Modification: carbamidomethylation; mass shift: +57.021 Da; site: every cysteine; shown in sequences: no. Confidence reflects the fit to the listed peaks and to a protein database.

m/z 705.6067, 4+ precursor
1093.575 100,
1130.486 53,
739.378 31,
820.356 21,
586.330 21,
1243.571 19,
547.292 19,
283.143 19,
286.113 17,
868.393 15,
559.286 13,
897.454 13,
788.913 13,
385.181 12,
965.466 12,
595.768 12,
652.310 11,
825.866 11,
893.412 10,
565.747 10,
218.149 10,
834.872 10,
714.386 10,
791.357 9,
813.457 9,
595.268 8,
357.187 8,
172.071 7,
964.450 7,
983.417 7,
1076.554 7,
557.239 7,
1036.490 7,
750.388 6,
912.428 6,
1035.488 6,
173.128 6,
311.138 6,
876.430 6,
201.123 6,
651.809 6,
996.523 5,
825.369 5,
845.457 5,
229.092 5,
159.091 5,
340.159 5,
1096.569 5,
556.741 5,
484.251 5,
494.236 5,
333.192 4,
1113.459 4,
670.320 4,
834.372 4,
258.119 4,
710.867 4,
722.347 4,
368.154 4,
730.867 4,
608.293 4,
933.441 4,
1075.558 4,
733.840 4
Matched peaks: 172.071 = GN internal | 201.123 = y2-NH3 | 218.149 = y2 | 229.092 = NN internal | 283.143 = a2 | 286.113 = GNN internal | 311.138 = b2 | 340.159 = b5-H2O++ | 385.181 = VGNN internal | 547.292 = y9++ | 556.741 = b9-H2O++ | 557.239 = b9-NH3++ | 565.747 = b9++ | 710.867 = y12++ | 730.867 = y13-NH3++ | 739.378 = y13++ | 750.388 = y6 | 788.913 = y14++ | 845.457 = y15++ | 868.393 = b7 | 897.454 = y7 | 912.428 = b16++ | 996.523 = y8 | 1075.558 = y9-H2O | 1076.554 = y9-NH3 | 1093.575 = y9 | 1113.459 = b9-NH3 | 1130.486 = b9 | 1243.571 = b10
Leading candidate: FYTREGNFDLVGNNVPVFFNRDAK
ID confidence: 90%
Runners-up: -
Modifications: none
Mass error: +5.3 ppm
Cleavages seen: 11 of 23
Neutral mass: 2818.398 Da
Order not fixed by the main ion series: F1-Y2, T3-N7, F8-D9, N13-V15, F19-D22, A23-K24
Probably mixed in: IGGANHSHATQDLYDSIAAGNYPEWK [z=4] - 333.192 = y2 | 559.286 = y4 | 722.347 = y5 | 893.412 = y7 | 964.450 = y8 | 1035.488 = y9

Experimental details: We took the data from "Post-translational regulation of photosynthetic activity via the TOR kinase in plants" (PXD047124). The biological source of the sample is Nicotiana benthamiana. Sample conditions: material: leaf; treatment: vehicle (DMSO). Digestion was done with trypsin. Fragmentation: HCD; instrument: Q Exactive.